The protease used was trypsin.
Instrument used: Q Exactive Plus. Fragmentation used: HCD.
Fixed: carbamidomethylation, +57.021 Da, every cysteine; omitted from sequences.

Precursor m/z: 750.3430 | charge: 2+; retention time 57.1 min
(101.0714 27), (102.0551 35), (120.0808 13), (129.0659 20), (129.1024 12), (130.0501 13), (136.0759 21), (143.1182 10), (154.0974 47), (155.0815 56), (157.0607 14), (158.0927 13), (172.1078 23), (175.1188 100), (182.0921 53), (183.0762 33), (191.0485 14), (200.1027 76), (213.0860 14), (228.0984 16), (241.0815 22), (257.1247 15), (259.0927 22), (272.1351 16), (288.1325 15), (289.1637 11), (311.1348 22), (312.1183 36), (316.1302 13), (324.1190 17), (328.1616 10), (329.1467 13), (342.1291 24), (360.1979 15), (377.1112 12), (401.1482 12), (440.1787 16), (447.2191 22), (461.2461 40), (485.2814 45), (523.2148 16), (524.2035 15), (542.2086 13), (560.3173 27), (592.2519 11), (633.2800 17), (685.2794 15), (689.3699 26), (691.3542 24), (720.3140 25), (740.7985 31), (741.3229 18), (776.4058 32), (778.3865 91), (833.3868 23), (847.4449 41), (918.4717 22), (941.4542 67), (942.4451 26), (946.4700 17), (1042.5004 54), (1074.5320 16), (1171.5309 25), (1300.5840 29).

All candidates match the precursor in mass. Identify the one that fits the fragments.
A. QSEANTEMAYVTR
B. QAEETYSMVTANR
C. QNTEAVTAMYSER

QAEETYSMVTANR, candidate B.

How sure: confident
Peak identities: a1 101.07 | Imm-E 102.06 | Imm-Y 136.08 | y1-NH3 158.09 | a2 172.11 | y1 175.12 | b2-H2O 182.09 | b2-NH3 183.08 | b2 200.10 | int(EE-H2O) 241.08 | int(EE) 259.09 | y2-NH3 272.14 | y2 289.16 | b3-H2O 311.13 | b3-NH3 312.12 | b3 329.15 | y3 360.20 | b4-H2O 440.18 | y4 461.25 | b5-NH3 542.21 | y5 560.32 | y6 691.35 | y7 778.39 | y8 941.45 | y9 1042.50 | y10 1171.53 | y11 1300.58